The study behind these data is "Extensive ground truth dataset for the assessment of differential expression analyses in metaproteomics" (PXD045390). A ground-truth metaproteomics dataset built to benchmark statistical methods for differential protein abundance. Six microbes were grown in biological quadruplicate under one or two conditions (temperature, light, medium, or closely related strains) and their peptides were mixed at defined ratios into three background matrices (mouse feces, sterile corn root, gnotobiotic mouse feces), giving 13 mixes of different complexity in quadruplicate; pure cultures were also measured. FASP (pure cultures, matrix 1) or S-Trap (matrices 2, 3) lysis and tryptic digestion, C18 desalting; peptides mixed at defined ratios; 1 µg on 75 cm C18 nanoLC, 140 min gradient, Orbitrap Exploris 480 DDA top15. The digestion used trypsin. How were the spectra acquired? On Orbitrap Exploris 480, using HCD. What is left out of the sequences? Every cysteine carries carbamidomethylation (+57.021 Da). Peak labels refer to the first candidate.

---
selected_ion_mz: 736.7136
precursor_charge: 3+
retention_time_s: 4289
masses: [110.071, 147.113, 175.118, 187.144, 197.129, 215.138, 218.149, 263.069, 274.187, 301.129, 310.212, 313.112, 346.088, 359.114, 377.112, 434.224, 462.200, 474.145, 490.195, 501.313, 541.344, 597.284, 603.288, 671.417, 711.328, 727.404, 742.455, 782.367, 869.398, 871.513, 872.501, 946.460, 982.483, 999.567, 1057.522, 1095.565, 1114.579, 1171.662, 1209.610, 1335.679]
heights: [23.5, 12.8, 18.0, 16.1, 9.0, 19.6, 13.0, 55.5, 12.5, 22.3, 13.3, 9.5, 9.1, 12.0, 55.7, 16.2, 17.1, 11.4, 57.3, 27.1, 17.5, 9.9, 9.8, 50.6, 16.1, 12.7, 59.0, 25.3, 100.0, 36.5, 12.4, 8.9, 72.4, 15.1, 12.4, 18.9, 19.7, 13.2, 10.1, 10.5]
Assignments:
  175.118 y1
  541.344 y5
  727.404 y7
  1057.522 y11
  215.138 b2
  982.483 y10-H2O
  197.129 b2-H2O
  310.212 b3-H2O
  187.144 a2
  110.071 H immonium
Proposed sequence: LTLANGETHTIGDGTGEPVVAR
Confidence in the match: weak
Not ruled out: none close
Observed mass: 2207.119 Da
Probable second peptide in the scan: M[Oxidation]DNLLSANYTDAK/2 at m/z 736.34, with y1 147.113, y2 218.149, b2 263.069, b3 377.112, y4 434.224, b4 490.195, y5 597.284, y6 711.328, y7 782.367, y8 869.398, y10 1095.565, y11 1209.610